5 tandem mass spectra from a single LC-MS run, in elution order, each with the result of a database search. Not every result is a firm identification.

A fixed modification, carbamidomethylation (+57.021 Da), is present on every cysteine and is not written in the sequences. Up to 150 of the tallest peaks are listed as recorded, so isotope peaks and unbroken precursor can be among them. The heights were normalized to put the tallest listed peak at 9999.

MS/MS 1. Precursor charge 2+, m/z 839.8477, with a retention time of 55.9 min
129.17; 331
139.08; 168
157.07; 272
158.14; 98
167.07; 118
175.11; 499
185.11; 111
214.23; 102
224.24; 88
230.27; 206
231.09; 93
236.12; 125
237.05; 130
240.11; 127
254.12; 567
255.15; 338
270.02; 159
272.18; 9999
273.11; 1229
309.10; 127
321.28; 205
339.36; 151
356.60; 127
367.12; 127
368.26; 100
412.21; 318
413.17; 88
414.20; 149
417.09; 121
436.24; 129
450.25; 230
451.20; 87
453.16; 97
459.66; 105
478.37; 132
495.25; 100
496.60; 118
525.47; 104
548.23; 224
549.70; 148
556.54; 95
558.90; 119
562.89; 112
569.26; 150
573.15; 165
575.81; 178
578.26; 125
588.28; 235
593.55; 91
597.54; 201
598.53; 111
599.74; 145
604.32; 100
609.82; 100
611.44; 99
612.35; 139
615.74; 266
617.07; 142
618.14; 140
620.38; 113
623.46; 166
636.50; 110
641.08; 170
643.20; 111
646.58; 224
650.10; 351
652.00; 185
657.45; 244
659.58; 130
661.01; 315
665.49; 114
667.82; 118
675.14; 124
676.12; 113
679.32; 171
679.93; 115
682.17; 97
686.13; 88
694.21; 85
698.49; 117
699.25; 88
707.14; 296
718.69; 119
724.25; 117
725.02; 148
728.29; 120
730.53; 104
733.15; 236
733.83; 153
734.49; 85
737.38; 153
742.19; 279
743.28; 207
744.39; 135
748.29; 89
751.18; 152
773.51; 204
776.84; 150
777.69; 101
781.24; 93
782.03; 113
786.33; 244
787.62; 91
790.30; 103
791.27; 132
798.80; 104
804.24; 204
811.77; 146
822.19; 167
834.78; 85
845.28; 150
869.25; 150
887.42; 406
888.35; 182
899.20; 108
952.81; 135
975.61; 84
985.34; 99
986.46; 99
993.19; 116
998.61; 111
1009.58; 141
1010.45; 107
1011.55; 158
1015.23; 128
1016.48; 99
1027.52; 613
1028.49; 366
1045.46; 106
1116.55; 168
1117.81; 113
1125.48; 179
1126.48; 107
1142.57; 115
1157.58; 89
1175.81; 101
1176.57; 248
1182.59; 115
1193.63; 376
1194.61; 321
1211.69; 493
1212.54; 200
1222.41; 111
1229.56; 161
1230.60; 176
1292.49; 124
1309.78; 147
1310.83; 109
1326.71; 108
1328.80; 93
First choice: PSS[Phospho]LTKTESNS[Phospho]DPR (unlikely); else PS[Phospho]SLTKTESNS[Phospho]DPR (unlikely); else PSS[Phospho]LT[Phospho]KTESNSDPR (unlikely); else PS[Phospho]SLT[Phospho]KTESNSDPR (unlikely)
What each peak is (best match): y(1) (175.11), y(2) (272.18), b(5)-H2O (548.23), y(5)-H2O (650.10), y(6)-H3PO4 (657.45), y(7)-H3PO4 (786.33), y(8)-H3PO4 (887.42), y(8)-H3PO4 isotope (888.35), b(10)-H3PO4 (1027.52), b(10)-H3PO4 isotope (1028.49)

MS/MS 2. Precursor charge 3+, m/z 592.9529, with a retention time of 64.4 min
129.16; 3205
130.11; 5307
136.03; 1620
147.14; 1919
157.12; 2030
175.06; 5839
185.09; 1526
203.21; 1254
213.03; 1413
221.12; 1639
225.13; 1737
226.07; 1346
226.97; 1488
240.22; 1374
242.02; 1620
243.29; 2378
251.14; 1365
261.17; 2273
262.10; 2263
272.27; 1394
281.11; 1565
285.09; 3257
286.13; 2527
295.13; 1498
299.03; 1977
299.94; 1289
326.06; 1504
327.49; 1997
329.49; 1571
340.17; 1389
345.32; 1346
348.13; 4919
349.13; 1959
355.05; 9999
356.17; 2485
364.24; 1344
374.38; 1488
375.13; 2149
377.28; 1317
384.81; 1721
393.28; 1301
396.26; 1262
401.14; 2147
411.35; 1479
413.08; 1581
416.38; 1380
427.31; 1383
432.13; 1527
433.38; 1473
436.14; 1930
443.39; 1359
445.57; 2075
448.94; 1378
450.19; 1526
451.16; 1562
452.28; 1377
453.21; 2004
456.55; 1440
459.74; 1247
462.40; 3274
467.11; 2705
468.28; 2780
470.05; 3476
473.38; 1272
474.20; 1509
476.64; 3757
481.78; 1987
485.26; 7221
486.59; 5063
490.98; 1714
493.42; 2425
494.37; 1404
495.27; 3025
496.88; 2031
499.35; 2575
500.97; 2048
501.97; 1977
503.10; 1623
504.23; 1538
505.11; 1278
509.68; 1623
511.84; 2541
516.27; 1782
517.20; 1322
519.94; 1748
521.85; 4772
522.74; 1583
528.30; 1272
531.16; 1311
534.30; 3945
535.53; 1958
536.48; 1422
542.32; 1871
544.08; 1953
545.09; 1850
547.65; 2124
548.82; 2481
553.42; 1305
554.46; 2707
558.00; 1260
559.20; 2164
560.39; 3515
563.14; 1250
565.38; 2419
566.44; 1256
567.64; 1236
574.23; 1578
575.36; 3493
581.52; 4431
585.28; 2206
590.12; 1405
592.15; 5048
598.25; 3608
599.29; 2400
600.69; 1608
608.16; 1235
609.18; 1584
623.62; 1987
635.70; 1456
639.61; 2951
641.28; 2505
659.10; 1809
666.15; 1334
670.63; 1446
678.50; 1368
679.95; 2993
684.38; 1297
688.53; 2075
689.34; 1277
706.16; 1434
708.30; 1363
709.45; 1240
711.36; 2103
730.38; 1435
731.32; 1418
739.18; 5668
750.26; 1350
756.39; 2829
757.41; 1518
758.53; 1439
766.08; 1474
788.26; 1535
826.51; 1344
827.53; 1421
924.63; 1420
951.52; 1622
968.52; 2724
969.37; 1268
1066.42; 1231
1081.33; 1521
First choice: DSTVRQS[Phospho]PDILHSNK (probable)
Organism: Saccharomyces cerevisiae
What each peak is: y(1)-H2O (129.16), y(1) (147.14), a(2) (175.06), y(2) (261.17), y(3) (348.13), y(8)++ (462.40), b(8)++ (476.64), y(4) (485.26), b(5) (559.20), parent-H3PO4+++ (560.39), y(5) (598.25), y(6) (711.36), y(7) (826.51), b(9) (1066.42)

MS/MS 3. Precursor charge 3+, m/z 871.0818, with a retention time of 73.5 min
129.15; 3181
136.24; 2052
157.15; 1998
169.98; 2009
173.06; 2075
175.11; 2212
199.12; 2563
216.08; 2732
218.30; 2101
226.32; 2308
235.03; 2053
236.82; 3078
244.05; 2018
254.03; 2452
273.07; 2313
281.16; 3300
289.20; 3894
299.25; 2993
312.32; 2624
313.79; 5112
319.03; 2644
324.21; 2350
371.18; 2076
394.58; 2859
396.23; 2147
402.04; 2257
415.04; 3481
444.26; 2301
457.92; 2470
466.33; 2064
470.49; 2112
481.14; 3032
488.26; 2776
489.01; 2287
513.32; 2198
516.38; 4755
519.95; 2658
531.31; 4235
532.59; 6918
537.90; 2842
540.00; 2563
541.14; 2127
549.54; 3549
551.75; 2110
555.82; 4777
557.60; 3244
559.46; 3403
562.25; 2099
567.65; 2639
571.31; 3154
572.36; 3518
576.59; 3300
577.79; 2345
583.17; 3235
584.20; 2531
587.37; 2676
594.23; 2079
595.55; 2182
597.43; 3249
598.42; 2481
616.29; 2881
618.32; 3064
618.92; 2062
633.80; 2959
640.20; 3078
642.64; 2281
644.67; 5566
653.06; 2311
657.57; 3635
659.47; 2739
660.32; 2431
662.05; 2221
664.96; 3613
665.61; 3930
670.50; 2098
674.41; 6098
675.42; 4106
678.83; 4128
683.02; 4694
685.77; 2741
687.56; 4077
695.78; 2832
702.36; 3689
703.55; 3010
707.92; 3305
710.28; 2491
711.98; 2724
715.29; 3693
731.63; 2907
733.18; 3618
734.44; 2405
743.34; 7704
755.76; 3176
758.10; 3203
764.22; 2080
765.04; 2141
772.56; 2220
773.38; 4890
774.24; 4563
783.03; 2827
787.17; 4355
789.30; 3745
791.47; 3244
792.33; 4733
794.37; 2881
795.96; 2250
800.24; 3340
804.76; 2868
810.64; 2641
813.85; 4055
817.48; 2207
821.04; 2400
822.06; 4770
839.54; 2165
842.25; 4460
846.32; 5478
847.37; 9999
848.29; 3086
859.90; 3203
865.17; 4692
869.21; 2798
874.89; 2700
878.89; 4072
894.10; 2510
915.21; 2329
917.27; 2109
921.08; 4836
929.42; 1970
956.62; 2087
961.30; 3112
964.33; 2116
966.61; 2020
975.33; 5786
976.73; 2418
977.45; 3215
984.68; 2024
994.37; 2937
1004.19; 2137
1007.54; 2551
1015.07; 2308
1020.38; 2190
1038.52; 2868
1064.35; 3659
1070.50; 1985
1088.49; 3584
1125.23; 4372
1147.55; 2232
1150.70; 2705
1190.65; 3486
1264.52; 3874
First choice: RSQANSFSNASNTGTLEGDSANLNR (confident)
Organism: Saccharomyces cerevisiae
What each peak is: a(1) (129.15), y(1)-H2O (157.15), y(1) (175.11), y(2) (289.20), b(7)++ (396.23), y(4) (516.38), b(10)++ (532.59), y(5) (587.37), y(6) or y(13)++ (674.41), b(14)++ (711.98), y(14)++ (731.63), y(7) (789.30), b(7) (791.47), y(8) (846.32), parent-H2O+++ (865.17), y(9) (975.33), y(19)++ (984.68), y(10) (1088.49), b(11) (1150.70), b(12) (1264.52)

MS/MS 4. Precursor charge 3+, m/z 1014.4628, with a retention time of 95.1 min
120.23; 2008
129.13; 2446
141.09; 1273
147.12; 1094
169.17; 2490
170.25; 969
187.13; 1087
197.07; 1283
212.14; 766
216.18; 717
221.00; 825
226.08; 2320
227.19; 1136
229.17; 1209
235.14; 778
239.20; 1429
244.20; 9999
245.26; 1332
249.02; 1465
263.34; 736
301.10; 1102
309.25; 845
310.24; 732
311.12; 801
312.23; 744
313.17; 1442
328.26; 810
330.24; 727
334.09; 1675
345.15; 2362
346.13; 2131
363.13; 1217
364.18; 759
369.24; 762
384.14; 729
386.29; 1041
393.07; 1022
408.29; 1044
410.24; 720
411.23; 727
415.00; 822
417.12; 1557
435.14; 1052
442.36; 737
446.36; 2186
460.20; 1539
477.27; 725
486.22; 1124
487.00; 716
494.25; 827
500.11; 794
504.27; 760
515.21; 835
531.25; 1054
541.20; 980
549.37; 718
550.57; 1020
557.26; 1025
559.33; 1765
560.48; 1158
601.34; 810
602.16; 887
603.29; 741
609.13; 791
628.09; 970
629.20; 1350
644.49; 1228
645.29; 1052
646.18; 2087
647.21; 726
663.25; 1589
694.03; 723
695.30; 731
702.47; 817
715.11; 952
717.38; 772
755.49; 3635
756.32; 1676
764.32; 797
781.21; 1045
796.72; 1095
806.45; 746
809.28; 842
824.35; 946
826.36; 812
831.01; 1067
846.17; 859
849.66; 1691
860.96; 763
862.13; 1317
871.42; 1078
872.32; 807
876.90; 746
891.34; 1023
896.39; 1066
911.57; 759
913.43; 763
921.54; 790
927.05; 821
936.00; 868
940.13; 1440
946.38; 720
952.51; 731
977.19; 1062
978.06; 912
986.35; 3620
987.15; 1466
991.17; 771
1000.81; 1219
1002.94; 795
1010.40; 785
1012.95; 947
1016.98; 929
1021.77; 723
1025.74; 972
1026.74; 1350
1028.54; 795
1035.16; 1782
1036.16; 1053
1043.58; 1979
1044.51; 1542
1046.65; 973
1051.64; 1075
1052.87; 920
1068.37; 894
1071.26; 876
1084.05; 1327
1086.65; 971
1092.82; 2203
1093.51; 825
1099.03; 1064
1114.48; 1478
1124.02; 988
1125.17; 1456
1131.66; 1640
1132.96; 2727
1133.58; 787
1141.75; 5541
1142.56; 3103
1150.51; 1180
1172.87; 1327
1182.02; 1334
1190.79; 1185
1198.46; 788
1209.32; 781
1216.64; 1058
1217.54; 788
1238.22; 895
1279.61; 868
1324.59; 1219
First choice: ADFTNNPVNGYNESDHGRMS[Phospho]PVLTTPK (probable); else ADFTNNPVNGYNES[Phospho]DHGRMSPVLTTPK (unlikely)
Organism: Saccharomyces cerevisiae
What each peak is (best match): y(1)-H2O (129.13), y(1) (147.12), b(2) (187.13), y(2) (244.20), b(3) (334.09), y(3) (345.15), b(4)-H2O (417.12), b(4) (435.14), y(4) (446.36), y(5) (559.33), b(6) (663.25), y(7) (755.49), y(7) isotope (756.32), y(18)++ (1035.16), y(20)++ (1141.75)

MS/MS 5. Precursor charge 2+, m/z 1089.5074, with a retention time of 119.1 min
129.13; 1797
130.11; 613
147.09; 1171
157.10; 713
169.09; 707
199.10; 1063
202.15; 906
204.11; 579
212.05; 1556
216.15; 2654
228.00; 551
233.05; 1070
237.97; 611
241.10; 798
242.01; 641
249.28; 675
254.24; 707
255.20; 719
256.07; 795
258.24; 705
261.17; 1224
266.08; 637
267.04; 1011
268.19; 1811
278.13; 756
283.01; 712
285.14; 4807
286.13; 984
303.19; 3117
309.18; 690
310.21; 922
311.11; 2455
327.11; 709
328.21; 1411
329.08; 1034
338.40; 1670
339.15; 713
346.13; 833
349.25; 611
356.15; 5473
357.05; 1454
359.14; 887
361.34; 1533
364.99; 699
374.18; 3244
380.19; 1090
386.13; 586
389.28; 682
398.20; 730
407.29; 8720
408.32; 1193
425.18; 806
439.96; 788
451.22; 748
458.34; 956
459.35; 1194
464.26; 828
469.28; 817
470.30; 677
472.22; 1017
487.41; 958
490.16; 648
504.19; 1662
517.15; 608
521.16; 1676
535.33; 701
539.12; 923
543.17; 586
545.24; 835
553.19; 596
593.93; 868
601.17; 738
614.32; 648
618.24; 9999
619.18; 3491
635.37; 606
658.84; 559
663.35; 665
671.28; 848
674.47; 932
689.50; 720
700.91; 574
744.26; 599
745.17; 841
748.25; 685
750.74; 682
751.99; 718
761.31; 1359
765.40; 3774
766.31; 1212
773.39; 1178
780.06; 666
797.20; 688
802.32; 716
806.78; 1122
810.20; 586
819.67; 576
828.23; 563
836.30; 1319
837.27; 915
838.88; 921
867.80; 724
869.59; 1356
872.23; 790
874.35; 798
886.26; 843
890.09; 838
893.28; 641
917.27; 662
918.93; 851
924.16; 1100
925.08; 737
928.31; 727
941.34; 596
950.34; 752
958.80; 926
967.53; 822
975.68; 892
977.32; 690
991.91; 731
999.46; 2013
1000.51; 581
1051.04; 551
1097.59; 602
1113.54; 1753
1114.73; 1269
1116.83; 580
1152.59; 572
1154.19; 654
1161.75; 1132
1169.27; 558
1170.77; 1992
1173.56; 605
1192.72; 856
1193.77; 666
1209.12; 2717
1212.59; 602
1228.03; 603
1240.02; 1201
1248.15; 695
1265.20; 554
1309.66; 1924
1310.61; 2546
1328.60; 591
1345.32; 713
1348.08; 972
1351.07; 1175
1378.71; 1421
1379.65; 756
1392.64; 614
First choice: TNSAISQS[Phospho]PVNYAFPNPYK (probable); else TNSAIS[Phospho]QSPVNYAFPNPYK (unlikely)
Organism: Saccharomyces cerevisiae
What each peak is (best match): y(1)-H2O (129.13), y(1) (147.09), b(2)-NH3 (199.10), b(2) (216.15), b(3)-H2O (285.14), b(3) (303.19), y(2) (310.21), a(4) (346.13), b(4)-H2O (356.15), b(4) (374.18), y(3)-H2O (389.28), y(3) (407.29), y(3) isotope (408.32), a(5) (459.35), b(5)-H2O (469.28), y(4) (521.16), y(5) (618.24), y(5) isotope (619.18), y(6) (765.40), y(6) isotope (766.31), y(7) (836.30), y(7) isotope (837.27), b(10)-H3PO4 (967.53), y(8) (999.46), y(8) isotope (1000.51), y(9) (1113.54), y(9) isotope (1114.73), y(10) (1212.59), y(11) (1309.66), y(12)-H3PO4 (1378.71), y(12)-H3PO4 isotope (1379.65)

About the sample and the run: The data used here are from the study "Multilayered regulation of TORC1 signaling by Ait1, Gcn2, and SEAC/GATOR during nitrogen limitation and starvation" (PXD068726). Sample species: Saccharomyces cerevisiae. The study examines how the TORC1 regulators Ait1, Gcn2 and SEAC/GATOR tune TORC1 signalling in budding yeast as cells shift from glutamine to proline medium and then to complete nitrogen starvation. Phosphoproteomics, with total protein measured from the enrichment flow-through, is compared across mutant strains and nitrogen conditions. Proteins were subjected to digestion with trypsin. Data acquired on Orbitrap Fusion Lumos. Fragment m/z values are accurate only to about 0.5.